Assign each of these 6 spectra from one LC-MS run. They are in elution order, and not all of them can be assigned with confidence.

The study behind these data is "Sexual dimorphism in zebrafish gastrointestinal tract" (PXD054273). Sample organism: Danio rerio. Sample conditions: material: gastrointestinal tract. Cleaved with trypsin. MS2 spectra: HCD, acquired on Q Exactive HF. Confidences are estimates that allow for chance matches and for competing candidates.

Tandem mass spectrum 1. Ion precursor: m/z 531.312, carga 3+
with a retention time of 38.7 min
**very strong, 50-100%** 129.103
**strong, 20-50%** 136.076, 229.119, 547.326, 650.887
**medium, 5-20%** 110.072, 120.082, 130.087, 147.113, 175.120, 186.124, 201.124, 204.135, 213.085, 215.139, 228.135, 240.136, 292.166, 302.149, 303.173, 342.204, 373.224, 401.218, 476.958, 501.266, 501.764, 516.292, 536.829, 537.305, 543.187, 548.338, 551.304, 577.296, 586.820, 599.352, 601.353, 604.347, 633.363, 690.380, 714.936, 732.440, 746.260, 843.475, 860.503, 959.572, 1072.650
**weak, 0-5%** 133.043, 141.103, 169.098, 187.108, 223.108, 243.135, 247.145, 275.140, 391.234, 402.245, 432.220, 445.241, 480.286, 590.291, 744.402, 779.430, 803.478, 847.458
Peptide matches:
1) YKVEIVQK(+57.02)PFGVK, likely, 65%
Measured neutral mass: 1590.914 Da
What each peak is:
m/z 120.08: Imm-F
m/z 129.10: y1-H2O
m/z 130.09: y1-NH3
m/z 136.08: Imm-Y
m/z 147.11: y1
m/z 275.14: b2-NH3
m/z 292.17: b2
m/z 302.15: PFG internal
m/z 342.20: VEI internal
m/z 373.22: b3-H2O
m/z 391.23: b3
m/z 401.22: PFGV internal
m/z 476.96: y12³⁺
m/z 480.29: y8²⁺
m/z 536.83: y9²⁺
m/z 547.33: y5
m/z 601.35: y10²⁺
m/z 633.36: b5
m/z 650.89: y11²⁺
m/z 714.94: y12²⁺
m/z 732.44: b6
m/z 843.48: b7-NH3
m/z 959.57: y8
m/z 1072.65: y9

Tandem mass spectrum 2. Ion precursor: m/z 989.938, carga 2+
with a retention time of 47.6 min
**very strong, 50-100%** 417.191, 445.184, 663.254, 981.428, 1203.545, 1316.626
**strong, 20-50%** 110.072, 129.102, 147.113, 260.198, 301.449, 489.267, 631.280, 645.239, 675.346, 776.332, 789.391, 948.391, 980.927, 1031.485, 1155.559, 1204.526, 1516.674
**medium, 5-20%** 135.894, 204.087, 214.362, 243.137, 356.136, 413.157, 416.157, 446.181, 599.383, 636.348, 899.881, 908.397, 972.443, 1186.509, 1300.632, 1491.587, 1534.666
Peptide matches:
1) YSGHW(+31.99)LGDNGANWNDIK, probable, 90%
PTMs: dioxidation on W5; Elemental formula: C87H119N25O29; Calculated monoisotopic mass: 1977.8606 Da; Protein match: Sucrase-isomaltase, intestinal (si, A0AC58HWA7); Measured neutral mass: 1977.861 Da
What each peak is:
m/z 110.07: Imm-H
m/z 129.10: y1-H2O
m/z 147.11: y1
m/z 260.20: y2
m/z 356.14: HW(+31.99) internal
m/z 413.16: GHW(+31.99) internal
m/z 416.16: WND internal
m/z 417.19: a4
m/z 445.18: b4
m/z 489.27: y4
m/z 645.24: b5-H2O
m/z 663.25: b5
m/z 675.35: y5
m/z 776.33: b6
m/z 789.39: y6
m/z 948.39: b8
m/z 980.93: parent-H2O²⁺
m/z 981.43: parent-NH3²⁺
m/z 1031.49: y9
m/z 1186.51: y11-NH3
m/z 1203.55: y11
m/z 1316.63: y12
m/z 1516.67: y13-H2O

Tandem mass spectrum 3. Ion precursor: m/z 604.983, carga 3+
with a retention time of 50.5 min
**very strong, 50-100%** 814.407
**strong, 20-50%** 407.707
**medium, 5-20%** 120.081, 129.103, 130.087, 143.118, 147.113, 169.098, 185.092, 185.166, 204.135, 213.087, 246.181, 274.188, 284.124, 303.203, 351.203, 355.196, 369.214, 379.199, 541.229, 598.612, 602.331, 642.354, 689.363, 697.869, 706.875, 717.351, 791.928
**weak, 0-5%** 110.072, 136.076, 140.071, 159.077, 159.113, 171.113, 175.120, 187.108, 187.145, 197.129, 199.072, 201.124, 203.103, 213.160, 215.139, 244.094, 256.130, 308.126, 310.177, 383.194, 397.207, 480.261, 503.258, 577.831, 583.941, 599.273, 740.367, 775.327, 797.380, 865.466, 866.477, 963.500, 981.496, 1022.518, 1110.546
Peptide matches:
1) ETGLEEAD(+57.02)RPLLGEVK, unlikely, 20%
2) ETGLEEADRPLLGE(+57.02)VK, unlikely, 15%
Measured neutral mass: 1811.927 Da
What each peak is (best match):
m/z 129.10: y1-H2O
m/z 130.09: y1-NH3
m/z 147.11: y1
m/z 203.10: a2
m/z 213.09: b2-H2O
m/z 246.18: y2
m/z 383.19: b4-H2O
m/z 577.83: y10²⁺
m/z 642.35: y11²⁺
m/z 697.87: y12-H2O²⁺
m/z 706.88: y12²⁺
m/z 791.93: y14²⁺

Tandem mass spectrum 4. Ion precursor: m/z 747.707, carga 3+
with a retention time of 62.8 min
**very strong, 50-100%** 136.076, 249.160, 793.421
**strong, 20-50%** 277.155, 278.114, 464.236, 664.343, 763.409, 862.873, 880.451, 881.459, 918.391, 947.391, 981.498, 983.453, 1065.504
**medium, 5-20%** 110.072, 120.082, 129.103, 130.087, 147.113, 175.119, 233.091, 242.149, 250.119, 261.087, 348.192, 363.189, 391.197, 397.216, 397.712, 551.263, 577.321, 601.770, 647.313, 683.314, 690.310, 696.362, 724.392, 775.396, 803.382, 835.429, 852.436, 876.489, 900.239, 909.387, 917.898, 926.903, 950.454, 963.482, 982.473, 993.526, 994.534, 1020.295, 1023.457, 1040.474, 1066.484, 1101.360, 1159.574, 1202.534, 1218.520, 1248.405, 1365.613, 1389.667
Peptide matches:
1) LGEHNIVIN(-17.03)EGTEQFITSEK, likely, 70%
Measured neutral mass: 2240.099 Da
What each peak is:
m/z 110.07: Imm-H
m/z 120.08: Imm-F
m/z 129.10: y1-H2O
m/z 130.09: y1-NH3
m/z 147.11: y1
m/z 363.19: y3
m/z 464.24: y4
m/z 551.26: b5
m/z 577.32: y5
m/z 647.31: b6-NH3
m/z 664.34: b6
m/z 683.31: y12²⁺
m/z 724.39: y6
m/z 763.41: b7
m/z 835.43: y7-NH3
m/z 852.44: y7
m/z 876.49: b8
m/z 880.45: b16-H2O²⁺
m/z 963.48: y8-H2O
m/z 981.50: y8
m/z 1065.50: y9-NH3
m/z 1159.57: b11
m/z 1365.61: y12
m/z 1389.67: b13

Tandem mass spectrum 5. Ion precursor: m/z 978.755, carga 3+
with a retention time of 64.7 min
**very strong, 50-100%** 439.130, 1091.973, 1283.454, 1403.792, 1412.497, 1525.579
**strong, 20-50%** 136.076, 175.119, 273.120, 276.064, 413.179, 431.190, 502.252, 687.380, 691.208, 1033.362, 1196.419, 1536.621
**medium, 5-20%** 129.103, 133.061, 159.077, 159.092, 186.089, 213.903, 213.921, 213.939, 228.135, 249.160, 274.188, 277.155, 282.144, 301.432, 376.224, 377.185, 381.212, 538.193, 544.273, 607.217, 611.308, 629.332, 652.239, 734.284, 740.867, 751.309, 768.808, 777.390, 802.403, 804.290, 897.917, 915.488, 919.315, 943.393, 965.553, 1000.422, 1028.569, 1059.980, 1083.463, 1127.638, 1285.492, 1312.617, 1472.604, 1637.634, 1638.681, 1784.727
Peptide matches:
1) C(+57.02)DYVNVPTTVFTPM(+15.99)EYGSC(+57.02)GHPEEK picked at isotope +1, likely, 80%
2) C(+57.02)DYVNVPTTVFTP(+15.99)MEYGSC(+57.02)GHPEEK picked at isotope +1, unlikely, 5%
Protein match: thioredoxin-disulfide reductase (NADPH) (txnrd3, A0A8M1PCD1); Measured neutral mass: 2933.243 Da (M+1 peak)
What each peak is (best match):
m/z 129.10: y1-H2O
m/z 136.08: Imm-Y
m/z 276.06: b2
m/z 377.19: YVN internal
m/z 439.13: b3
m/z 502.25: y4
m/z 538.19: b4
m/z 652.24: b5
m/z 734.28: b6-NH3
m/z 751.31: b6
m/z 768.81: y13²⁺
m/z 943.39: y8
m/z 1000.42: y9
m/z 1059.98: y19-CH4SO²⁺
m/z 1083.46: y19-NH3²⁺
m/z 1091.97: y19²⁺
m/z 1472.60: y13-CH4SO
m/z 1536.62: y13
m/z 1784.73: y15

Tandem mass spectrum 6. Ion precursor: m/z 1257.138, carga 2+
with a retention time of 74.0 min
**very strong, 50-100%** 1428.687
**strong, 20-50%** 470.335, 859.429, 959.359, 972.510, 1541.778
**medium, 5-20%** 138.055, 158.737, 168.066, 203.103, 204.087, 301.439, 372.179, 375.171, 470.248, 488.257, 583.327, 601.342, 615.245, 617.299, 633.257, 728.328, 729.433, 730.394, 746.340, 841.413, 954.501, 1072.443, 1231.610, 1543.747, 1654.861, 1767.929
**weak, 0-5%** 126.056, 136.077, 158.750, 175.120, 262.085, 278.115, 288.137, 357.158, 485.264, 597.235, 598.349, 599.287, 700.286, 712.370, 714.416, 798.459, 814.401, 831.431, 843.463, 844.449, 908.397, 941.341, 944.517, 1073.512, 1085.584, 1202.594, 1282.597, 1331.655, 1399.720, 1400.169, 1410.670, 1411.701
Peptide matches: unknown
Measured neutral mass: 2512.261 Da